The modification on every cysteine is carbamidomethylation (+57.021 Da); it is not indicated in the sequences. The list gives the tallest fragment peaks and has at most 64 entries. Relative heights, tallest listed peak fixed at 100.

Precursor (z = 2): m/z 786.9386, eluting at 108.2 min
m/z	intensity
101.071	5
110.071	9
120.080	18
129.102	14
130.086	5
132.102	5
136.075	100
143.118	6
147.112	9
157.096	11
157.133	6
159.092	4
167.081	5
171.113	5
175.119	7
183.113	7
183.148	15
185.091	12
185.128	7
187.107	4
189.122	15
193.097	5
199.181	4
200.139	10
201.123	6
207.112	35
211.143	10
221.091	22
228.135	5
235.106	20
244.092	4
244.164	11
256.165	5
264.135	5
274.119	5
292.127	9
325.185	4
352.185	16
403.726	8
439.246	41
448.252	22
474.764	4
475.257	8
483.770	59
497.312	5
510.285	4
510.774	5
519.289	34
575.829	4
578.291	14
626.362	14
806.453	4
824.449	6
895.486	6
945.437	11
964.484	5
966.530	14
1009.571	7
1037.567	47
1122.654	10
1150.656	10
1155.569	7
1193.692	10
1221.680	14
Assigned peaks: 132.102 y1; 189.122 y2; 352.185 y3; 497.312 b4; 626.362 b5; 824.449 b7; 895.486 b8; 448.252 b8^2+; 966.530 b9; 483.770 b9^2+; 1037.567 b10; 519.289 b10^2+; 1150.656 b11; 575.829 b11^2+; 1221.680 b12; 171.113 y2-18; 806.453 b7-18; 403.726 b7-18^2+; 439.246 b8-18^2+; 474.764 b9-18^2+; 475.257 b9-17^2+; 510.285 b10-18^2+; 510.774 b10-17^2+; 1009.571 a10; 1122.654 a11; 1193.692 a12; 157.133 internal AI-28; 185.128 internal AI; 193.097 internal YG-28; 200.139 internal IN-28; 207.112 internal AY-28; 221.091 internal YG; 228.135 internal IN; 235.106 internal AY; 244.092 internal NE; 256.165 internal AAI; 292.127 internal AYG; 136.075 immonium Y
Ranked matches:
- RIINEPTAAAIAYGL | 0.65
- RIINEPTAAALAYGL | 0.20
- RLLNEPTAAAIAYGL | 0.10
- RLINEPTAAALAYGL | 0.10
The sequence fits with Ile and with Leu.
Measured neutral mass: 1571.863 Da

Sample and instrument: Digestion was done with trypsin. Fragmentation: HCD; instrument: Q Exactive.